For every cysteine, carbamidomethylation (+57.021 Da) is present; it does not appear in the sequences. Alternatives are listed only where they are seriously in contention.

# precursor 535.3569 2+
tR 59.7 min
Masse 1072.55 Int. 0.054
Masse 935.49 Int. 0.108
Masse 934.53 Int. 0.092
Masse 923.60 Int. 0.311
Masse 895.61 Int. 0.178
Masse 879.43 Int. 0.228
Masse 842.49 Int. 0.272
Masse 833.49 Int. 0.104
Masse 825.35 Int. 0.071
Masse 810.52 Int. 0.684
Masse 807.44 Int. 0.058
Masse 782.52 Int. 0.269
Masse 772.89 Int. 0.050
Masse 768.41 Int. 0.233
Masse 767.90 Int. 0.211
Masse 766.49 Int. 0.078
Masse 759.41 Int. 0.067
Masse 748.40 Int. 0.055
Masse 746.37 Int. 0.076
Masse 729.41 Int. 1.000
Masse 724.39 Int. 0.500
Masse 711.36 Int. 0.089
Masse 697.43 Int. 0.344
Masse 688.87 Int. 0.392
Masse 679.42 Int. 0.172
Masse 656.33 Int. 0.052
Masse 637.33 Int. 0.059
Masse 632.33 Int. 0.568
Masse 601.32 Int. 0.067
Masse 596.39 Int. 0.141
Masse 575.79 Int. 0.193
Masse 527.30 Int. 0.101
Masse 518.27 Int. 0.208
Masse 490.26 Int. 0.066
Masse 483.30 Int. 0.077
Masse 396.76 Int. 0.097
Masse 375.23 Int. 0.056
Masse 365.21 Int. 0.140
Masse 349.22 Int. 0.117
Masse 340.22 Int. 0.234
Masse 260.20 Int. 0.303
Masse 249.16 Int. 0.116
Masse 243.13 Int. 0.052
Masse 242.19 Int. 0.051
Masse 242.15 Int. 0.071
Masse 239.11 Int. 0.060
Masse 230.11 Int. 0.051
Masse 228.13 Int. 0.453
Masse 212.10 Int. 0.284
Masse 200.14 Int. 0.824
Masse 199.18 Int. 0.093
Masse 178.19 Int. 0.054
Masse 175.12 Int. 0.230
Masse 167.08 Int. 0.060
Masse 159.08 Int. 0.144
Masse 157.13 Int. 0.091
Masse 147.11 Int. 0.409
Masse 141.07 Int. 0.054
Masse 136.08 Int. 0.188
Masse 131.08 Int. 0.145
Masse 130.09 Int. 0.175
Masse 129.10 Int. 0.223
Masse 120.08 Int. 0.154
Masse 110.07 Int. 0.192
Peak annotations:
| m/z | ion |
|---|---|
| 147.11 | y1 +K |
| 260.20 | y2 +I |
| 483.30 | b4 |
| 596.39 | b5 +I |
| 697.43 | b6 +T |
| 349.22 | b6++ |
| 810.52 | b7 +I |
| 923.60 | b8 +I |
| 129.10 | y1-H2O |
| 130.09 | y1-NH3 |
| 242.19 | y2-H2O |
| 679.42 | b6-H2O |
| 340.22 | b6-H2O++ |
| 396.76 | b7-H2O++ |
| 782.52 | a7 |
| 895.61 | a8 |
Top candidate: RLVNITIIK (confidence 0.99)
Calculated monoisotopic mass: 1068.7019 Da | Precursor error: -2.5 ppm | Matched intensity: 31% | Bond coverage: 5 of 8 | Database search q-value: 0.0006 | Protein: Integrin beta-4 (ITGB4, P16144) | Protein positions: 977-985 | Organism: Homo sapiens | Observed mass: 1068.699 Da
Probable second peptide in the scan: LYQQHGAGLFDVTR [z=3] - y1 175.12, y3 375.23, y4 490.26, y5 637.33, y7 807.44, y9 935.49, y10 1072.55

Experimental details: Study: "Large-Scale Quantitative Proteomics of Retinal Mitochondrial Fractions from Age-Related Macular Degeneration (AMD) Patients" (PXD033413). organism=Homo sapiens. The sample: material: retinal pigment epithelium, organelle-enriched fraction; clinical group: early AMD (Minnesota Grading System stage 2). Digestion was done with trypsin. The mass spectrometer used for acquisition was Orbitrap Fusion Lumos.